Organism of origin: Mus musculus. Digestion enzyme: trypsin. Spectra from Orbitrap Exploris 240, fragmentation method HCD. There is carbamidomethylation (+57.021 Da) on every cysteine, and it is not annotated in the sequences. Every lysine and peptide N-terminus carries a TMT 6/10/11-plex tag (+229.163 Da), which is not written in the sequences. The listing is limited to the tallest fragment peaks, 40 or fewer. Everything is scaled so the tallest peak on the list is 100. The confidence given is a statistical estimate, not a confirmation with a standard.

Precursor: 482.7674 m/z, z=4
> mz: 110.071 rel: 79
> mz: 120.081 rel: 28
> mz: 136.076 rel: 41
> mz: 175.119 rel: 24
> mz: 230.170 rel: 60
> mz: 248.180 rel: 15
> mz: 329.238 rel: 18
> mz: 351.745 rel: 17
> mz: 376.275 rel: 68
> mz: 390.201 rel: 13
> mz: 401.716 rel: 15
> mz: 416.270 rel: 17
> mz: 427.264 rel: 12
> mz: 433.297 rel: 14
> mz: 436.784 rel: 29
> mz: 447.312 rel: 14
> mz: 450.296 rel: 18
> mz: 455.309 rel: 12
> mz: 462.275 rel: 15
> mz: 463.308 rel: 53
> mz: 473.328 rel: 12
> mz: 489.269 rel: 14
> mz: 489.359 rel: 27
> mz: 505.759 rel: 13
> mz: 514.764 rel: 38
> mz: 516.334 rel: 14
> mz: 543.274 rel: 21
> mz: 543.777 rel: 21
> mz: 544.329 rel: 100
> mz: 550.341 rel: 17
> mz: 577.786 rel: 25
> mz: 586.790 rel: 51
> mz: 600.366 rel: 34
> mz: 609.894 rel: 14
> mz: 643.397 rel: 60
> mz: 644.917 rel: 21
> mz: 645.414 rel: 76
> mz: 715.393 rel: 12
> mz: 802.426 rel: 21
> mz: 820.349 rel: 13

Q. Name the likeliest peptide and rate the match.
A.
1. VSQVLSGPESDHSK (prob. 0.99)

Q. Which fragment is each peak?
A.
- imm. H, 110.07
- intact tag, 230.17
- b1, 329.24
- y1, 376.28
- y5 2+, 401.72
- b2, 416.27
- y2, 463.31
- y7-H2O 2+, 505.76
- y7 2+, 514.76
- a3, 516.33
- y8 2+, 543.27
- y8 2+ 13C, 543.78
- b3, 544.33
- y9-H2O 2+, 577.79
- y9 2+, 586.79
- y3, 600.37
- b4, 643.40
- y4, 715.39
- y5, 802.43

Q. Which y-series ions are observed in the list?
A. y1, y2, y3, y4, y5, y7, y8 and y9.

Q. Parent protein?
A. Meprin A subunit beta (Mep1b, Q61847), residues 289 to 302.

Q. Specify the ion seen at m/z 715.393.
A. It is y4 at m/z 715.393: the last 4 residues (DHSK), charge 1+.